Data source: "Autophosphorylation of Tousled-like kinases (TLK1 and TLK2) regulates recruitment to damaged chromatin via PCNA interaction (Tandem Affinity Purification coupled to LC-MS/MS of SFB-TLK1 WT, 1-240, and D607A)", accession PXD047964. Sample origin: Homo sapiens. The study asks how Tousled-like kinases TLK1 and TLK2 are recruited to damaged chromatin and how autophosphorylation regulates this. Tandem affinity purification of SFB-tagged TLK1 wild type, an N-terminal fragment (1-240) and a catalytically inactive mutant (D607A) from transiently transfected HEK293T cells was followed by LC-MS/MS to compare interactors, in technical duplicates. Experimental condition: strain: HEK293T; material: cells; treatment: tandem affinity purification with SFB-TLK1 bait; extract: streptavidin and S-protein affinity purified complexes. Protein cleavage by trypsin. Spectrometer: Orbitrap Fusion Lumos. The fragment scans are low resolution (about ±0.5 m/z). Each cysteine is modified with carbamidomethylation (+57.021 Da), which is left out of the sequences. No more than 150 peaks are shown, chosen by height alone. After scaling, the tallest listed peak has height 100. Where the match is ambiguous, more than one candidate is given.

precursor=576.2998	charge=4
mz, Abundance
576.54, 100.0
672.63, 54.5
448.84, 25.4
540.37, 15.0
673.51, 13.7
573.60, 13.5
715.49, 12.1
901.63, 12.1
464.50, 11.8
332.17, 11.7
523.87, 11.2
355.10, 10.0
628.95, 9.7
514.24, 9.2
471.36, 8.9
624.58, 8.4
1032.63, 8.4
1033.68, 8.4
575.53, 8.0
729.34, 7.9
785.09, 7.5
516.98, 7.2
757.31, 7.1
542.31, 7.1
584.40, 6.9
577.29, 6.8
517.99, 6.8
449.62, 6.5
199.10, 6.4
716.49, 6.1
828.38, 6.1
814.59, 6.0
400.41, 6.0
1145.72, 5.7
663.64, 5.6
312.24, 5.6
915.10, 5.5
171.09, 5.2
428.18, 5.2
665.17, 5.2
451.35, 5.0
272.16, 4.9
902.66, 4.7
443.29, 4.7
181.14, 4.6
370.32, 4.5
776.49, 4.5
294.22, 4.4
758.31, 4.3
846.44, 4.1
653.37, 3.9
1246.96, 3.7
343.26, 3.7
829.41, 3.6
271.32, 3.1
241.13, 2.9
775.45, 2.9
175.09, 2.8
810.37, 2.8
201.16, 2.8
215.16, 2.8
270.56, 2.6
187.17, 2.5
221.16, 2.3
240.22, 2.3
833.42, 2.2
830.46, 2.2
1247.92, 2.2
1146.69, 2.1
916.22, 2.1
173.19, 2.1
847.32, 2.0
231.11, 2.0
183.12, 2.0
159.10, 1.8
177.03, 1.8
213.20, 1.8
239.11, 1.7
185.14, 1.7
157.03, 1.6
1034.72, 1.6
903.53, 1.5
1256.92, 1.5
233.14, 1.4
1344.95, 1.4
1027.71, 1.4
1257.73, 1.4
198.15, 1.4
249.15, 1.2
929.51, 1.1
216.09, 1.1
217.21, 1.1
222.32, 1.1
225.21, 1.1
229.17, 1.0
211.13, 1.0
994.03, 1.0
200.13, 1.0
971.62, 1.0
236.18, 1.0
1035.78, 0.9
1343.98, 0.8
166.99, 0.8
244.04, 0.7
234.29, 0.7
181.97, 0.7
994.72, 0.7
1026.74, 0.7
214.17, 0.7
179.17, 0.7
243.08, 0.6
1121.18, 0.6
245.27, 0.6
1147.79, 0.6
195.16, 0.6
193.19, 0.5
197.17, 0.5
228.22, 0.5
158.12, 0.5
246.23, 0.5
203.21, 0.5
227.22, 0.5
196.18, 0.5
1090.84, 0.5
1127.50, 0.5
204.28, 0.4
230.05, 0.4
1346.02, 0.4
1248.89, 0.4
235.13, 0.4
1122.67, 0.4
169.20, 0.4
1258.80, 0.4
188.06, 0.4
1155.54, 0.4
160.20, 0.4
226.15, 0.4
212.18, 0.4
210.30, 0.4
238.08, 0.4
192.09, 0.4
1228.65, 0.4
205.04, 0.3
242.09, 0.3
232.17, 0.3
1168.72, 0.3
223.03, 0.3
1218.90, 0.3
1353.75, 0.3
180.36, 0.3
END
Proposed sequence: EATEEQSALPTLMSVMLAKPR (99%)
Modifications: none
Share of listed intensity explained: 36%
Cleavages seen: 14 of 20
From protein: Serine/threonine-protein kinase tousled-like 2 (TLK2, Q86UE8)
Location: 138-158
Protein's organism: Homo sapiens
Observed mass: 2301.170 Da
Order not shown by the fragments: E1-A2, T3-S7, P10-T11
Interpreted peaks: 672.63 is y12++, 448.84 is y12+++, 573.60 is y10++, 715.49 is y6+, 901.63 is y8+, 471.36 is y4+, 1032.63 is y9+, 729.34 is y13++, 516.98 is y9++, 757.31 is b7-H2O+, 542.31 is b5-H2O+, 584.40 is y5+, 716.49 is y6+ iso1, 828.38 is b8-H2O+, 814.59 is y7+, 400.41 is y3+, 1145.72 is y10+, 451.35 is y8++, 272.16 is y2+, 902.66 is y8+ iso1, 846.44 is b8+, 775.45 is b7+, 175.09 is y1+, 201.16 is b2+, 1146.69 is y10+ iso1, 173.19 is a2+, 847.32 is b8+ iso1, 183.12 is b2-H2O+